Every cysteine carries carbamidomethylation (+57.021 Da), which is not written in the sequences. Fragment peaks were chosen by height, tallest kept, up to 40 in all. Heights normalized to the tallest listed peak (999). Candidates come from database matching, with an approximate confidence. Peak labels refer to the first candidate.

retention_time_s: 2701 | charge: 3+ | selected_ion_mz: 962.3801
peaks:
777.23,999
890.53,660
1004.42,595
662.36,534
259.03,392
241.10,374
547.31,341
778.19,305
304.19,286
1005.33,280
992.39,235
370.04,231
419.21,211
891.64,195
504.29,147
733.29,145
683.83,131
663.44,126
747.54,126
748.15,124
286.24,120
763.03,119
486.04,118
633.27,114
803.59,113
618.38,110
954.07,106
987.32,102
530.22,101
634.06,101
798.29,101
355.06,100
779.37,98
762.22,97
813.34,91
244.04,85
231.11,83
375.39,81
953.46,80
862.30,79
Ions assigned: y2 = 304.19, y3 = 419.21, y4 = 547.31, y5 = 662.36, y6 = 777.23, y7 = 890.53, y8 = 1004.42, b3 = 375.39, b4 = 504.29, b5 = 633.27, b8 = 992.39, b12(2+) = 748.15, y2-18 = 286.24, y4-17 = 530.22, y5 iso1 = 663.44, y6 iso1 = 778.19, y7 iso1 = 891.64, y8 iso1 = 1005.33
Candidate peptides:
1. KFVEEEDDDEEEEEENLDDQDER: 0.99
Formula: C115H169N29O58; Calculated mass: 2884.1166 Da; Mass error: +0.6 ppm; Intensity explained: 65%; Bonds covered: 12 of 22; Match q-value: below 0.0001; Source protein: Transcription elongation factor SPT6 (Supt6h, Q62383); Protein positions: 29-51; Species: Mus musculus; Precursor neutral mass: 2884.118 Da; Order not fixed by the main ion series: K1-V3, E6-D8, D9-E12, E22-R23

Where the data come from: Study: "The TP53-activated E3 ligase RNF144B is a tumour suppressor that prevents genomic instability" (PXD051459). The sample material stems from Mus musculus. The sample: material: oncogene-expressing (E1A, HRas G12V) mouse embryonic fibroblasts; genotype: Rnf144b knockdown (shRNA); medium: DMEM with 10% FBS. The digesting enzyme was trypsin. The instrument in this experiment was Orbitrap Eclipse; ions were fragmented by HCD. The fragment scans are low resolution (about ±0.5 m/z).